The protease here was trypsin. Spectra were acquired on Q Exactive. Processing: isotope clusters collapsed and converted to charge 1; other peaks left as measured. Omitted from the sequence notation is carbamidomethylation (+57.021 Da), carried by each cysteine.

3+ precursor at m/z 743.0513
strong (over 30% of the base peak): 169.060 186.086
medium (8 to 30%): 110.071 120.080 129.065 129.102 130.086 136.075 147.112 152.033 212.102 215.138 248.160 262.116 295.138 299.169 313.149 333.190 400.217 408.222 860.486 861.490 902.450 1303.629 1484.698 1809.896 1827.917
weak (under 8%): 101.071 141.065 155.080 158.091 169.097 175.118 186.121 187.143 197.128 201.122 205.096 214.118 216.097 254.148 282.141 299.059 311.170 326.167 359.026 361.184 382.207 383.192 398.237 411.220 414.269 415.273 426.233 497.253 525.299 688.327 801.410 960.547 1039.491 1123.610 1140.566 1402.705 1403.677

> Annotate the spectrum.
y1 147.112
y2 248.160
y3 411.220
y5 688.327
y6 801.410
y7 902.450
y9 1140.566
y10 1303.629
y11 1402.705
y16 1827.917
b2 186.086
b3 299.169
b4 400.217
y1-H2O 129.102
y1-NH3 130.086
y16-H2O 1809.896
b2-NH3 169.060
b3-NH3 282.141
b4-H2O 382.207
b4-NH3 383.192
a2 158.091
int PG 155.080
int IT-CO 187.143
int IT-H2O 197.128
int PGG 212.102
int IT 215.138
int GGT 216.097
int TPGG 313.149
int PGGTI 426.233
int PGGTIV 525.299
Imm-Q 101.071
Imm-H 110.071
Imm-Y 136.075

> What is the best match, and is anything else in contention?
1. GQITPGGTIVYTHTLYNYTK [0.99]

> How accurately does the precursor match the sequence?
The theoretical value, m/z 743.0513, yields a relative error of 0.0 ppm.

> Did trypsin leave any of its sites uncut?
There are none.

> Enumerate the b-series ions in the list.
b2, b3 and b4.